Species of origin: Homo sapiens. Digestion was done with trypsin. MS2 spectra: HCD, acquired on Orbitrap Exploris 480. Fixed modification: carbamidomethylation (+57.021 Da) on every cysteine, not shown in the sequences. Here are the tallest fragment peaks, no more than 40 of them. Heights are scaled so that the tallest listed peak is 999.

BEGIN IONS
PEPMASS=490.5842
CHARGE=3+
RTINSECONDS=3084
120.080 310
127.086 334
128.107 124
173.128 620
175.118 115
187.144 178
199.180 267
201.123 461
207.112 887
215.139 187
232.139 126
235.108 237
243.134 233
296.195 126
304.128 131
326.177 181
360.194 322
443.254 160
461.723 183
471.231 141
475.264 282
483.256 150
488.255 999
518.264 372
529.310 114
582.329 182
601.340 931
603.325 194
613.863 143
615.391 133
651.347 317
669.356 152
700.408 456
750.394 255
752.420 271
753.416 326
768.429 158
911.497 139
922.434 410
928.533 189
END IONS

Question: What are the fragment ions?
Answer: y1 = 175.118, y4 = 475.264, y5 = 603.325, y6 = 750.394, y8 = 922.434, y8++ = 461.723, y9++ = 518.264, b2 = 235.108, b3-H2O = 304.128, a2 = 207.112, Imm-F = 120.080

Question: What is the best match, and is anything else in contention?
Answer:
1. SFSIIGDFQN[Deamidated]GKR - 95%

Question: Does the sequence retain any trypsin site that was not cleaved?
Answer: Cleavage did not occur after K12; the total is 1.

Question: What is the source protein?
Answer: von Willebrand factor (VWF, P04275), residues 69 to 81.